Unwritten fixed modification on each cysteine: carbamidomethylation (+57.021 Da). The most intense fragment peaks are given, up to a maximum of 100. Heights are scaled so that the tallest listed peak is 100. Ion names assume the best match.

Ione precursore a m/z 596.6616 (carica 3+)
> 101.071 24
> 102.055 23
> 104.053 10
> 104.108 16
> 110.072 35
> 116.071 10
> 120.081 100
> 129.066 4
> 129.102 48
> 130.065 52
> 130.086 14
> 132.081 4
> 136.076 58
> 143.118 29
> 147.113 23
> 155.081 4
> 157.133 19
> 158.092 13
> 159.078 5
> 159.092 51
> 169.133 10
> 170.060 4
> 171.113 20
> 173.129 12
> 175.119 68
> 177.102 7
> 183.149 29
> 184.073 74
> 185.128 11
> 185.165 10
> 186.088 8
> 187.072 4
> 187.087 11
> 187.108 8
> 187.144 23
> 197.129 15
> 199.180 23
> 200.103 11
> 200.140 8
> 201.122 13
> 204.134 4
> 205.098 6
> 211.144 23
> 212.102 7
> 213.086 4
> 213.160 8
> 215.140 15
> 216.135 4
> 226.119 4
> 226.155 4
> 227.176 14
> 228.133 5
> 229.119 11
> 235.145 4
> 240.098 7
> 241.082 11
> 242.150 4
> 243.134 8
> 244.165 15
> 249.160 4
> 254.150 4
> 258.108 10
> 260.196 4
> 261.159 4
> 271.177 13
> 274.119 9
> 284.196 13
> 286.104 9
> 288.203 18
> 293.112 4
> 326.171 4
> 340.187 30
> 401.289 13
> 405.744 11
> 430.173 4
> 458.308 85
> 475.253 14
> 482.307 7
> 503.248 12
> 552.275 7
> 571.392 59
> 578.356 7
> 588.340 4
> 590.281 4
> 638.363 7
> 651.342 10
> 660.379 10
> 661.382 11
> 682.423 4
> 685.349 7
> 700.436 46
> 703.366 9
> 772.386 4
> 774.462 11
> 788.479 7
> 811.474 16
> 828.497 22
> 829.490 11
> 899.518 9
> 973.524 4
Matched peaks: no assignments
Ranking: unassigned
Observed mass: 1786.963 Da

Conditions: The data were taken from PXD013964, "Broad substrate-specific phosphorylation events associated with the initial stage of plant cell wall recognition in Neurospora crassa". The sample comes from Neurospora crassa. Experimental condition: strain: FGSC 2489; genotype: wild type; medium: Vogel's salts, pre-grown on 2% sucrose; treatment: glucomannodextrins; dose: 2 mM; time: 2 minute. For digestion, trypsin was used. These spectra were measured on Q Exactive.